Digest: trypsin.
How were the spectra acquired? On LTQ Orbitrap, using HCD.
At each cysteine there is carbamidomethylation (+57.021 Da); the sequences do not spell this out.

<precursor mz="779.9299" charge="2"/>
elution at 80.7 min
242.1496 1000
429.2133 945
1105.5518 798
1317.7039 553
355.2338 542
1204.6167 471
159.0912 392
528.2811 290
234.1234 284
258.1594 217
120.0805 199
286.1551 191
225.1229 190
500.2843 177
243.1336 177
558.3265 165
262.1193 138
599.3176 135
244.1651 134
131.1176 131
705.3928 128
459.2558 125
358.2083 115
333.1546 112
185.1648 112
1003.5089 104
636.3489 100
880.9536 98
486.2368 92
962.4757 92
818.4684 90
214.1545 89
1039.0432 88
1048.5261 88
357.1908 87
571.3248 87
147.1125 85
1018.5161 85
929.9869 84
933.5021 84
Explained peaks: y(1) +K at 147.1125; y(2) +P at 244.1651; y(3) +N at 358.2083; y(4) +T at 459.2558; y(5) +V at 558.3265; y(6) +F at 705.3928; y(7) +L at 818.4684; y(8) +D at 933.5021; y(9) +D at 1048.5261; y(10) +G at 1105.5518; y(11) +V at 1204.6167; y(12) +L at 1317.7039; b(2) +IQ at 242.1496; b(3) +L at 355.2338; b(2)-NH3 at 225.1229; a(2) at 214.1545; imm(F) at 120.0805
Peptide call: IQLVGDDLFVTNPK
Assignment confidence: 99%
PTMs: none; Monoisotopic mass: 1557.8403 Da; Bonds covered: 12 of 13; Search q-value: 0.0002